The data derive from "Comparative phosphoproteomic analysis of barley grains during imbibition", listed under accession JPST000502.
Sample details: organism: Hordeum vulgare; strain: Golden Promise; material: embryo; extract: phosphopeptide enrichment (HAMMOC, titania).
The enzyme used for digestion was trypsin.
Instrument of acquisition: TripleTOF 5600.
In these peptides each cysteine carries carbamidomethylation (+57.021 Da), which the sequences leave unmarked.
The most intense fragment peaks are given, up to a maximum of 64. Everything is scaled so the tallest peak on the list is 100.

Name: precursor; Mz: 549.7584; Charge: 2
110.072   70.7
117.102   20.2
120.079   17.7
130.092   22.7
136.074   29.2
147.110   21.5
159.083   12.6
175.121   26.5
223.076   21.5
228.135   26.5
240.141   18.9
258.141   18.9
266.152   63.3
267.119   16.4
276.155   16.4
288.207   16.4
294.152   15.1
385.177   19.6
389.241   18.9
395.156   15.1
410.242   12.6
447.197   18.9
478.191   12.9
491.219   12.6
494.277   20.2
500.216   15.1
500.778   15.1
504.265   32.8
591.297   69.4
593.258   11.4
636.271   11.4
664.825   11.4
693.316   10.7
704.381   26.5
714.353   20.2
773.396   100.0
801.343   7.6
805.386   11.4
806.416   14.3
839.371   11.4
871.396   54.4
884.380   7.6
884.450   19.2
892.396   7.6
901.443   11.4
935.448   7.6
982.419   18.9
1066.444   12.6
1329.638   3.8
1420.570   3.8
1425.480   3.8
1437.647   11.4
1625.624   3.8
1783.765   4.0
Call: VQS[Phospho]ISDLEK (50%); or VQS[Phospho]ISDIEK (50%)
Mass alone cannot separate the I and L versions.
Observed mass: 1097.502 Da
What each peak is, assuming the first: y2 +EK at 276.155, y3 +L at 389.241, y4 +D at 504.265, y5 +S at 591.297, y6 +I at 704.381, y8++ +QS[Phospho] at 500.216, b2 +VQ at 228.135, y2-H2O at 258.141, y7-H3PO4 at 773.396, y8-NH3 at 982.419, y8-H2O++ at 491.219, b4-H3PO4 at 410.242